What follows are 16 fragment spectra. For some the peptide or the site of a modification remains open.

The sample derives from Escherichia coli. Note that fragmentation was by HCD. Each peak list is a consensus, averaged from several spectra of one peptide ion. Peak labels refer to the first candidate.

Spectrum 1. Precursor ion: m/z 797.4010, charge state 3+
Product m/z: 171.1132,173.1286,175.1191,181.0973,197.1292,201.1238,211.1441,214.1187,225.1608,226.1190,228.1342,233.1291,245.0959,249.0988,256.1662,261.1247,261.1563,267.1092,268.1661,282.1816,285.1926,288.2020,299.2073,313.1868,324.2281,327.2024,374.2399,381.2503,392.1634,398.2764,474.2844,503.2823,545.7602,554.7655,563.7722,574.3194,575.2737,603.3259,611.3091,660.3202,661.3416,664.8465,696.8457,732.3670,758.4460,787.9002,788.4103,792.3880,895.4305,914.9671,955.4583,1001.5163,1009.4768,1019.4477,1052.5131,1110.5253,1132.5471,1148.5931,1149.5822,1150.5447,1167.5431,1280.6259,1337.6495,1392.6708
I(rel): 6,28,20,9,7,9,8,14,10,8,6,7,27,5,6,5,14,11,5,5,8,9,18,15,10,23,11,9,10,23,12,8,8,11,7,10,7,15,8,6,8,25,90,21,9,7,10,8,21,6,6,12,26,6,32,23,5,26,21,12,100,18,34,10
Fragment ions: 249.10 (b2-H2O+), 267.11 (b2+), 554.77 (b9-H2O++), 563.77 (b9++), 611.31 (b10-H2O++), 792.39 (y8+), 955.46 (y9+), 1052.51 (y10+)
Hits:
#1 EHTLFM[+15.9949]HLTLVPYMAASGEVK (90%)
Explained intensity: 9%; Protein's organism: Escherichia coli

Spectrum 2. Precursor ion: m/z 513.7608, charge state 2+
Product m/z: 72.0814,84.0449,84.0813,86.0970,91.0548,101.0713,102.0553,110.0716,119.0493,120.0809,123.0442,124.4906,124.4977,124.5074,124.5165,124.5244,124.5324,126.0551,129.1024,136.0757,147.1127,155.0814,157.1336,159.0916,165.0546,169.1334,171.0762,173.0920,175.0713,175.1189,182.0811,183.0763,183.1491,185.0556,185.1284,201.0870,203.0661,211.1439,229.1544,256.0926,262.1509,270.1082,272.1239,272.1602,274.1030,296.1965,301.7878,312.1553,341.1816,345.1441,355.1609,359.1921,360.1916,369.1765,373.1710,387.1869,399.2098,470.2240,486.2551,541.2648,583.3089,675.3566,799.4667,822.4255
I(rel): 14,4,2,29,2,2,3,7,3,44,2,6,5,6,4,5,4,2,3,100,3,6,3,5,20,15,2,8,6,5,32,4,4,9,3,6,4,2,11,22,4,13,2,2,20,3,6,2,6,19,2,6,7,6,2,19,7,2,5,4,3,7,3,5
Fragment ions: 72.08 (immonium V), 86.10 (immonium L/I), 136.08 (immonium Y), 157.13 (internal-AI-CO), 175.07 (a2+), 182.08 (y1+), 185.06 (b2-H2O+), 185.13 (internal-AI), 203.07 (b2+), 256.09 (b3-H2O+), 272.16 (internal-SAI), 274.10 (b3+), 296.20 (internal-VPV), 345.14 (y2+), 359.19 (a4+), 360.19 (internal-PVY), 369.18 (b4-H2O+), 387.19 (b4+), 486.26 (b5+), 541.26 (y4+), 583.31 (b6+)
Hits:
#1 DSAIVPVYY (99%)
Explained intensity: 55%; Protein's organism: Escherichia coli

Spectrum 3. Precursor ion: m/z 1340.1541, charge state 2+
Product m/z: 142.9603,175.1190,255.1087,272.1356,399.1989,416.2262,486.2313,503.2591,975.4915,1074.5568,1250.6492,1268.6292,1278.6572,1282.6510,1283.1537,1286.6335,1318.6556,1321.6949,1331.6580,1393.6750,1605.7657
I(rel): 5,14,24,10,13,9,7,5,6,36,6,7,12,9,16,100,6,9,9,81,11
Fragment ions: 175.12 (y1+), 255.11 (b2-NH3+), 272.14 (b2+), 399.20 (y4-NH3+), 416.23 (y4+), 486.23 (y5-NH3+), 503.26 (y5+), 975.49 (y10+), 1074.56 (y11+), 1250.65 (a12+), 1268.63 (y13-H2O+), 1278.66 (b12+), 1282.65 (y25++), 1283.15 (y25++ 13C), 1286.63 (y13+), 1331.66 (parent-NH3++), 1393.68 (b13+), 1605.77 (b15+)
Hits:
#1 DRPTFSAGAVYIDPDVNISGTSPSGR (90%)
Explained intensity: 95%; Protein's organism: Escherichia coli

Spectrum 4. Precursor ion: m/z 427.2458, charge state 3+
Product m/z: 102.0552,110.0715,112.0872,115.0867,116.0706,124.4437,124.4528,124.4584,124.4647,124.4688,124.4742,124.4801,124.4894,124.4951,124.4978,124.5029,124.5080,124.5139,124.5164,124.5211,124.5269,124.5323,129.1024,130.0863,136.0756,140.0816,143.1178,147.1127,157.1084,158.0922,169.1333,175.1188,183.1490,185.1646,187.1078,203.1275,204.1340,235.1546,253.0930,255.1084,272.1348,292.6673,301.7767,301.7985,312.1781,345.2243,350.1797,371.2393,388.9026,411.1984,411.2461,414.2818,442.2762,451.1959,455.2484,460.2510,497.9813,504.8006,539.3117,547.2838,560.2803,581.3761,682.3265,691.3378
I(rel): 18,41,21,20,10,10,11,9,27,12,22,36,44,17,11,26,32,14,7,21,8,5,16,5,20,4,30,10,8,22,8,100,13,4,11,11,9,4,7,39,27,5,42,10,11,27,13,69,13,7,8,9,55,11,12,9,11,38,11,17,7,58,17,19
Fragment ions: 112.09 (immonium R-NH3), 157.11 (y1-H2O+), 158.09 (y1-NH3+), 175.12 (y1+), 255.11 (b2-NH3+), 272.13 (b2+), 350.18 (b6++), 371.24 (y3+), 388.90 (y10+++), 455.25 (b8++), 504.80 (y9++), 581.38 (y5+), 682.33 (b6-NH3+)
Hits:
#1 DRPSSRPLPVR (90%)
Explained intensity: 35%

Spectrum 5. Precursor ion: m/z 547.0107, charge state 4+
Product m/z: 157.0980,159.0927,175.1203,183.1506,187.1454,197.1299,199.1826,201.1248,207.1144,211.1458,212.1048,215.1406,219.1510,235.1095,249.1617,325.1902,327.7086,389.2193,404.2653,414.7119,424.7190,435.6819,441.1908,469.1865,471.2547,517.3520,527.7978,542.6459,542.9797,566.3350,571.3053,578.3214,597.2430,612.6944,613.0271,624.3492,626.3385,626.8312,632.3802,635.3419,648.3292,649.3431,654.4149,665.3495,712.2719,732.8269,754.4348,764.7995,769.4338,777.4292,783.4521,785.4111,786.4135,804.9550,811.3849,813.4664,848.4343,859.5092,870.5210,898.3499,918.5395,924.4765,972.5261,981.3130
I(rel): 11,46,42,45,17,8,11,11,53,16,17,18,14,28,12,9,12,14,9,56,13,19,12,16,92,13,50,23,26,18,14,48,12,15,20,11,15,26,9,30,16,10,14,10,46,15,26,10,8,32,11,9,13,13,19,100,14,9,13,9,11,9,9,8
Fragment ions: 159.09 (immonium W), 175.12 (y1+), 414.71 (y6++), 469.19 (b4-H2O+), 471.25 (y7++), 527.80 (y8++), 578.32 (y9++), 597.24 (b5-H2O+), 626.34 (y10-H2O++), 626.83 (y10-NH3++), 635.34 (y10++), 648.33 (y5-NH3+), 649.34 (y5-NH3+ 13C), 665.35 (y5+), 712.27 (b6-H2O+), 811.38 (y6-NH3+), 898.35 (b7-H2O+), 924.48 (y7-NH3+)
Hits:
#1 EGYHQDWNTLIYNYGRR (90%)
Explained intensity: 40%; Protein's organism: Escherichia coli

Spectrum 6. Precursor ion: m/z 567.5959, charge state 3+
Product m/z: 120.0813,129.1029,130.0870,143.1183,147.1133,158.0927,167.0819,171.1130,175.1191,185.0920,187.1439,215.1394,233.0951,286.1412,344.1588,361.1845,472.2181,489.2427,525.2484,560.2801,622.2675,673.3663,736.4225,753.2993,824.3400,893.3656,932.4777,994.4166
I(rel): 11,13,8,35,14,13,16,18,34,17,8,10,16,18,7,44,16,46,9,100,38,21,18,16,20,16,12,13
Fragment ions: 158.09 (y1-NH3+), 175.12 (y1+), 187.14 (internal-TL-CO), 215.14 (internal-TL), 344.16 (y3-NH3+), 361.18 (y3+), 472.22 (y4-NH3+), 489.24 (y4+), 560.28 (y5+), 622.27 (b5+), 673.37 (y6+), 932.48 (y9+)
Hits:
#1 E[-18.0106]MLEHM[+15.9949]ASTLAQGER (85%)
#2 E[-18.0106]M[+15.9949]LEHMASTLAQGER (15%)
Explained intensity: 58%; Protein's organism: Escherichia coli

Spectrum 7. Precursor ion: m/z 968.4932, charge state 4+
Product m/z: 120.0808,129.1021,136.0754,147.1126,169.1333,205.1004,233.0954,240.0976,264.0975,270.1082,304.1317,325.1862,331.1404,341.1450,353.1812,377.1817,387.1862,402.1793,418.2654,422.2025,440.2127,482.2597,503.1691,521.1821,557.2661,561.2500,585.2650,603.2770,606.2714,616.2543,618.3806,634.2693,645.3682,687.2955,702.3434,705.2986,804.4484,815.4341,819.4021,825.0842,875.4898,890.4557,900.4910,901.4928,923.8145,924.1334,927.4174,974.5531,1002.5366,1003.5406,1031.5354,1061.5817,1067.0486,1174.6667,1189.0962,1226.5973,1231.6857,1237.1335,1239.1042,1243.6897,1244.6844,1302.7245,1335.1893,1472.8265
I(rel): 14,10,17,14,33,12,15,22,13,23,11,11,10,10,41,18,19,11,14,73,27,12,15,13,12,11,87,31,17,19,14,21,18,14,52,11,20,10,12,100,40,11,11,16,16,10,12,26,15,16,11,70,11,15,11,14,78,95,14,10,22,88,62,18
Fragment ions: 136.08 (immonium Y), 240.10 (b2+), 325.19 (a3+), 341.15 (internal-PGGE), 353.18 (b3+), 387.19 (internal-GTEV), 422.20 (b4-H2O+), 440.21 (b4+), 585.27 (b5-H2O+), 603.28 (b5+), 702.34 (b6+), 815.43 (b7+), 923.81 (y27+++), 924.13 (y27+++ 13C), 1189.10 (y23++)
Hits:
#1 E[-18.0106]QLSYVIGTEVPVPGGEASAIQSVHITHVEDAAN[+0.9840]TLR (55%)
#2 E[-18.0106]QLSYVIGTEVPVPGGEASAIQ[+0.9840]SVHITHVEDAANTLR (35%)
Protein's organism: Escherichia coli

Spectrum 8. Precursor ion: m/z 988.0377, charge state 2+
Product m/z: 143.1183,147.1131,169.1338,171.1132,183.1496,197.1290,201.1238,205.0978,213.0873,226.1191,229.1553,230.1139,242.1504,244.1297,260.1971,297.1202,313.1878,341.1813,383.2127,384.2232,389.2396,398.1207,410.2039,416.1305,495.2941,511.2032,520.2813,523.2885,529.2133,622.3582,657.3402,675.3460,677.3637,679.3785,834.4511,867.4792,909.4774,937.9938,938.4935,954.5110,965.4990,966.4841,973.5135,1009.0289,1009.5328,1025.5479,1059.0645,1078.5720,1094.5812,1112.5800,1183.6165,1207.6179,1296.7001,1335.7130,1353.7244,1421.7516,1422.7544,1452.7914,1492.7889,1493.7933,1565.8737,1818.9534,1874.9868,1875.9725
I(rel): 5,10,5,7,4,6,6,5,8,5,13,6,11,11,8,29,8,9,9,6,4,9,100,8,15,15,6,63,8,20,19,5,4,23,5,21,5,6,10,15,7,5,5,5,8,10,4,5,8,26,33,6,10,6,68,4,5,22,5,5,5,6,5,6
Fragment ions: 143.12 (internal-GL-CO), 147.11 (y1+), 171.11 (internal-GL), 230.11 (internal-ASA), 242.15 (internal-GLA), 297.12 (b3+), 389.24 (y3+), 410.20 (b4+), 495.29 (a5+), 520.28 (y4+), 523.29 (b5+), 622.36 (b6+), 657.34 (y5+), 677.36 (y13++), 679.38 (b7+), 867.48 (y7+), 954.51 (y8+), 1025.55 (y9+), 1112.58 (y10+), 1183.62 (y11+), 1296.70 (y12+), 1335.71 (y13-H2O+), 1353.72 (y13+), 1452.79 (y14+), 1565.87 (y15+)
Hits:
#1 E[-18.0106]QGLLVGLASASPLHMLEK (99%)
Explained intensity: 67%; Protein's organism: Escherichia coli

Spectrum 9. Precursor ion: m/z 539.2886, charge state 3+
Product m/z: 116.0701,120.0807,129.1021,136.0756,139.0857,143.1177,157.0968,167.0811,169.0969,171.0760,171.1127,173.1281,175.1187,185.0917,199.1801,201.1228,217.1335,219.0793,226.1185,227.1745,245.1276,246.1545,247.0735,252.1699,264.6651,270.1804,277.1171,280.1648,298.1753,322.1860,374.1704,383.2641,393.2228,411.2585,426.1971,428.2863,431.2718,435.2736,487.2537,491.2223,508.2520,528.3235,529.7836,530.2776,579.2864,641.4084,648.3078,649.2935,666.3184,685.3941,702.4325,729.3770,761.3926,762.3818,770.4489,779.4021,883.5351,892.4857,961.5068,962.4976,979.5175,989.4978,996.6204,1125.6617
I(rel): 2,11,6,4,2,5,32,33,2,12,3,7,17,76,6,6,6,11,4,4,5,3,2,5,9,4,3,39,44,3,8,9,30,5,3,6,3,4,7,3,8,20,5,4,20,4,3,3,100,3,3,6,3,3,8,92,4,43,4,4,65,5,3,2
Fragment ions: 120.08 (immonium F), 175.12 (y1+), 219.08 (a2+), 247.07 (b2+), 264.67 (y5++), 431.27 (y4+), 528.32 (y5+), 641.41 (y6+), 685.39 (y12++), 770.45 (y7+), 883.54 (y8+), 996.62 (y9+), 1125.66 (y10+)
Hits:
#1 DMPFELIEIPAGKR (90%)
Explained intensity: 11%; Protein's organism: Escherichia coli

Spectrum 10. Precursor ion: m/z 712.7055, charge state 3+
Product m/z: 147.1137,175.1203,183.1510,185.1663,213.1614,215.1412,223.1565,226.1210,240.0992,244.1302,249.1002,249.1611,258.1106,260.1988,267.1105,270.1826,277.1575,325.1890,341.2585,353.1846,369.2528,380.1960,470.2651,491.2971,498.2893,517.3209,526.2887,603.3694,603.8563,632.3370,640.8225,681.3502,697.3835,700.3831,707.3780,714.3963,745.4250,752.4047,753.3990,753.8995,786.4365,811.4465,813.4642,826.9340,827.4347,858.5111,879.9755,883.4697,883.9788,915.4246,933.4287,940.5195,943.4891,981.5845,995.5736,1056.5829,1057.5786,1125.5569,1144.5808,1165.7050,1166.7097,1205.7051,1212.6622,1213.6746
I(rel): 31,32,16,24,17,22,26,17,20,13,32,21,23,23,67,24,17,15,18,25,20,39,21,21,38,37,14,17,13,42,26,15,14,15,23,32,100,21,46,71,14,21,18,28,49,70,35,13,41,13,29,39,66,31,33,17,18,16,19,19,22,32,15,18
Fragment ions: 175.12 (y1+), 249.10 (b2+), 498.29 (y9++), 517.32 (y5+), 632.34 (y6+), 745.43 (y7+), 753.90 (y14-H2O++), 858.51 (y8+), 995.57 (y9+), 1205.71 (y11+)
Hits:
#1 E[-18.0106]HIHIDGM[+15.9949]PLHIIDTAGLR (90%)
Explained intensity: 27%; Protein's organism: Escherichia coli

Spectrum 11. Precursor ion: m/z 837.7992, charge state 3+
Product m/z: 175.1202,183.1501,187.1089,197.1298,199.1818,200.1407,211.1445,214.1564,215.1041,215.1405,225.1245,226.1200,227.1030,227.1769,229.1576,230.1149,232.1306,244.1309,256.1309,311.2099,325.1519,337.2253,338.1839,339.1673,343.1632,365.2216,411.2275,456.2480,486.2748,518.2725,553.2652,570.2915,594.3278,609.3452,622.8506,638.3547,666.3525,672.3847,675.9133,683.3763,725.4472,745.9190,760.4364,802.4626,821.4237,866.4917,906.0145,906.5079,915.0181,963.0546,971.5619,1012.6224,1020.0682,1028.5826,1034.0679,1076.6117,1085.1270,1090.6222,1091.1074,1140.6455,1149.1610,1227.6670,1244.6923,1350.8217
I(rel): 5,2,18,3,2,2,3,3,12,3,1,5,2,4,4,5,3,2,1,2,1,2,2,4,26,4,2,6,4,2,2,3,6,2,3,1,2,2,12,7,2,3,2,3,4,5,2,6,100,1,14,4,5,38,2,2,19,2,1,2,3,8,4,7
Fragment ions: 175.12 (y1+), 183.15 (internal-LP-CO), 187.11 (a2+), 197.13 (internal-VP), 199.18 (internal-LL-CO), 211.14 (internal-LP), 215.10 (b2+), 226.12 (internal-PGA), 227.18 (internal-LL), 325.15 (b3-H2O+), 343.16 (b3+), 456.25 (b4+), 486.27 (internal-PGALF), 553.27 (b5-NH3+), 570.29 (b5+), 622.85 (y10++), 666.35 (b6-NH3+), 672.38 (y11++), 683.38 (b6+), 745.92 (y12++), 802.46 (y13++), 866.49 (y15++), 906.01 (y16-H2O++), 906.51 (y16-NH3++), 915.02 (y16++), 963.05 (y17-NH3++), 971.56 (y17++), 1020.07 (y18-NH3++), 1028.58 (y18++), 1076.61 (y19-NH3++), 1085.13 (y19++), 1140.65 (y20-NH3++), 1149.16 (y20++), 1227.67 (y10-NH3+), 1244.69 (y10+)
Hits:
#1 DVQINLPGALFVPNSLLNQFRR (99%)
Explained intensity: 79%; Protein's organism: Escherichia coli

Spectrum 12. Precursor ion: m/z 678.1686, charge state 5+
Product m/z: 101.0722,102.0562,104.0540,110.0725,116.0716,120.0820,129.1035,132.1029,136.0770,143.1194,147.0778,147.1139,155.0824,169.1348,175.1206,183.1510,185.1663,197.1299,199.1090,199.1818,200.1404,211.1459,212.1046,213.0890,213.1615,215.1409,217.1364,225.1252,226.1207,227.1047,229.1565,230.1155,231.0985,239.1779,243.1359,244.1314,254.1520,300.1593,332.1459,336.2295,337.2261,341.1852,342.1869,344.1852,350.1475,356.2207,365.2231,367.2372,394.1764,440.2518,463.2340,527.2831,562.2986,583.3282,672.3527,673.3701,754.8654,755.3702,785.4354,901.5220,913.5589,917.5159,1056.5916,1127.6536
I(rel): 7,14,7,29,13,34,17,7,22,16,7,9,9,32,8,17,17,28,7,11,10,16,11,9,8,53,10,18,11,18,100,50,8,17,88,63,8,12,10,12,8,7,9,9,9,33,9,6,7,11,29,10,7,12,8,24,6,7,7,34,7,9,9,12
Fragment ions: 102.06 (a1+), 104.05 (immonium M), 110.07 (immonium H), 129.10 (y1-H2O+), 136.08 (immonium Y), 147.11 (y1+), 215.14 (a2+), 225.13 (b2-H2O+), 243.14 (b2+), 300.16 (b3+), 367.24 (internal-GIPV), 562.30 (internal-YREI), 672.35 (y6+), 785.44 (y7+), 1056.59 (y10+)
Hits:
#1 ELGIPVNSEPADYREIHIALLTGLLSHIGMK (60%)

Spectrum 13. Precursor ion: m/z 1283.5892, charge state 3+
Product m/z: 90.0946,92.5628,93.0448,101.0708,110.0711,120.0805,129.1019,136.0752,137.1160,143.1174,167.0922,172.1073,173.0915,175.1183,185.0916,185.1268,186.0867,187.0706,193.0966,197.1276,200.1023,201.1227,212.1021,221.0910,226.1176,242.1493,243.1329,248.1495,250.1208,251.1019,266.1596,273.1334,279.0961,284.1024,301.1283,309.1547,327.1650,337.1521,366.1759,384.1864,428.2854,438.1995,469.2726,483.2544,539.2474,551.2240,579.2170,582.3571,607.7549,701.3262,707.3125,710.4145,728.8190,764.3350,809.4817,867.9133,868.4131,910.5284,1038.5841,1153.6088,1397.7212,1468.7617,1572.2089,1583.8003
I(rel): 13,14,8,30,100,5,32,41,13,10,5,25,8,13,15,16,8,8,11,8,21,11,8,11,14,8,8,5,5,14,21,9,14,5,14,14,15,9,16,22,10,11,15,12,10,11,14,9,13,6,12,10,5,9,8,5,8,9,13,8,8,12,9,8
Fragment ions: 110.07 (immonium H), 120.08 (immonium F), 129.10 (y1-H2O+), 136.08 (immonium Y), 250.12 (y2+), 251.10 (a2+), 279.10 (b2+), 337.15 (y3+), 438.20 (y4+), 539.25 (y5+), 551.22 (a4+), 579.22 (b4+), 607.75 (b10++), 707.31 (b5+), 728.82 (b12++), 764.34 (b6+), 867.91 (y15++), 868.41 (y15++ 13C)
Hits:
#1 DYYHKGYATDIEMIGIEDGIVEFHRNNETTSCK (90%)
Explained intensity: 37%; Protein's organism: Escherichia coli

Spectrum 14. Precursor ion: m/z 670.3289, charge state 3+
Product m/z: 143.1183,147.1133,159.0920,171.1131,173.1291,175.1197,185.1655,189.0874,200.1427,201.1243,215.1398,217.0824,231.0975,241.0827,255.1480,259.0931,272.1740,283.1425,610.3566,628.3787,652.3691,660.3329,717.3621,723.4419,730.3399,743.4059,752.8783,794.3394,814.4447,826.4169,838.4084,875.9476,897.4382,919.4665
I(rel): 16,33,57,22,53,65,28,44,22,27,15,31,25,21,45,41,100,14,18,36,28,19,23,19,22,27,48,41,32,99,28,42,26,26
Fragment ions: 173.13 (internal-SL-CO), 175.12 (y1+), 201.12 (internal-SL), 231.10 (a2+), 241.08 (b2-H2O+), 255.15 (y2-NH3+), 259.09 (b2+), 272.17 (y2+), 628.38 (y6+), 717.36 (y13++), 743.41 (y7+), 752.88 (y14++), 814.44 (y8+), 826.42 (y15++), 875.95 (y16++)
Hits:
#1 EEVFADRGYQADGSLVPR (99%)
Explained intensity: 57%; Protein's organism: Escherichia coli

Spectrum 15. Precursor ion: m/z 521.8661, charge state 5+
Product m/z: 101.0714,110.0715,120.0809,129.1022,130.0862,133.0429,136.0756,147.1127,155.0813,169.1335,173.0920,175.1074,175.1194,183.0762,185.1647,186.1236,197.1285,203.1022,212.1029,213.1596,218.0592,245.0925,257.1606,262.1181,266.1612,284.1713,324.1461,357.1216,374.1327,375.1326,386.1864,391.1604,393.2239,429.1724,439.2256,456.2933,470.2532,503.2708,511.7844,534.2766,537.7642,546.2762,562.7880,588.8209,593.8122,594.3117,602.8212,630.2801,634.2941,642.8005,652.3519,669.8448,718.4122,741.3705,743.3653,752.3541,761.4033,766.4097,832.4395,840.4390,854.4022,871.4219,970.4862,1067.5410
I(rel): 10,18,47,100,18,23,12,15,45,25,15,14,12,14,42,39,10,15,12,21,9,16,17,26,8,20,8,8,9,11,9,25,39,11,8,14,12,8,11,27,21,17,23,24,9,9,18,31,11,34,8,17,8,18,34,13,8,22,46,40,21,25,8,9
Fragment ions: 101.07 (immonium Q), 110.07 (immonium H), 129.10 (y1-H2O+), 130.09 (y1-NH3+), 133.04 (immonium C(cam)), 147.11 (y1+), 173.09 (a2+), 183.08 (b2-H2O+), 257.16 (internal-AGK), 266.16 (y2-H2O+), 284.17 (y2+), 439.23 (b5-H2O+), 470.25 (y3+), 534.28 (y8++), 546.28 (b11-H2O++), 562.79 (y9++), 602.82 (b12-H2O++), 630.28 (y4+), 634.29 (y10-NH3++), 642.80 (y10++), 652.35 (b13-H2O++), 741.37 (b14++), 743.37 (y5+), 752.35 (b8-H2O+), 871.42 (y6+), 970.49 (y7+), 1067.54 (y8+)
Hits:
#1 EAAGKPTDKPNLVC[+57.0215]GPVQIC[+57.0215]WHK (99%)
Explained intensity: 43%

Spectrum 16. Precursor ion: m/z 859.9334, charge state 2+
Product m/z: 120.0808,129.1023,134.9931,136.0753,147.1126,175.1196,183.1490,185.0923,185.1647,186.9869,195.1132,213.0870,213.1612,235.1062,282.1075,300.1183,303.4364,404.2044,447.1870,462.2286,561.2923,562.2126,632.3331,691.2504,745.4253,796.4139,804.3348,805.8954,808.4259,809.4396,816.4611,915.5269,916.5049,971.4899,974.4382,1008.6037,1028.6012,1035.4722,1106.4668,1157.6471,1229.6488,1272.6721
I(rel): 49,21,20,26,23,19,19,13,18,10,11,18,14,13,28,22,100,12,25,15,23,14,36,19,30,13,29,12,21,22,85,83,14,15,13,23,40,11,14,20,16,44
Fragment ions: 120.08 (immonium F), 175.12 (y1+), 185.09 (a2+), 185.16 (internal-LV-CO), 213.09 (b2+), 213.16 (internal-LV), 235.11 (internal-SF), 282.11 (b3-H2O+), 300.12 (b3+), 447.19 (b4+), 462.23 (y4+), 561.29 (y5+), 562.21 (b5+), 632.33 (y6+), 691.25 (b6+), 745.43 (y7+), 804.33 (b7+), 816.46 (y8+), 915.53 (y9+), 974.44 (b9+), 1028.60 (y10+), 1157.65 (y11+), 1272.67 (y12+)
Hits:
#1 DPSFDELVALAVETGR (99%)
Explained intensity: 62%; Protein's organism: Escherichia coli